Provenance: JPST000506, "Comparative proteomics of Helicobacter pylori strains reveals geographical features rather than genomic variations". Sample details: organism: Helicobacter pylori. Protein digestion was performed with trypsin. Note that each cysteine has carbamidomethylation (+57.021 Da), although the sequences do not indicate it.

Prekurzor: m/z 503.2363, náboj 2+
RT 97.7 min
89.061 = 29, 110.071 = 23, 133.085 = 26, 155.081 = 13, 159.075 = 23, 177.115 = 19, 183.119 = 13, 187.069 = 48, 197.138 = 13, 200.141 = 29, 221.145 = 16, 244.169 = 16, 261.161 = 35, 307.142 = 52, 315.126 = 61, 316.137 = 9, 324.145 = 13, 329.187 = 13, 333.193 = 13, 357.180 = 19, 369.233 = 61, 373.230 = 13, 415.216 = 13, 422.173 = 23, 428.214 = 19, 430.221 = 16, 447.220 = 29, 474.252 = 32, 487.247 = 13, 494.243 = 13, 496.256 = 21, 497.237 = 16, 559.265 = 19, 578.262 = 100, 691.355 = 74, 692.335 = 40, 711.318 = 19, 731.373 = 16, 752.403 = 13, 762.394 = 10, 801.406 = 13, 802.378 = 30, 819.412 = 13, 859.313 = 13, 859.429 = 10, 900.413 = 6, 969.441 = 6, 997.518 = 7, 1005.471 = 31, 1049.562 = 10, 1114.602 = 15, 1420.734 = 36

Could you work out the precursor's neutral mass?
First m/z − 1.00728, then × 2: 1004.458 Da.

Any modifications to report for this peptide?
No, none.

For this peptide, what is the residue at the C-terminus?
Lysine (K).

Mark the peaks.
447.220 = y4 | 578.262 = y5 | 691.355 = y6 | 819.412 = y7 | 187.069 = b2 | 315.126 = b3 | 428.214 = b4 | 559.265 = b5 | 801.406 = y7-H2O | 802.378 = y7-NH3 | 159.075 = a2 | 1005.471 = parent

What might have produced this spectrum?
DAQIMADNK (prob. 0.98)

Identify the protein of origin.
DNA polymerase III subunit alpha (dnaE, P56157, Helicobacter pylori), residues 742 to 750.

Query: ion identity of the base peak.
m/z 578.262 is due to y5, that is, the last 5 residues (MADNK), charge 1+.

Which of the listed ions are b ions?
b2, b3, b4 and b5.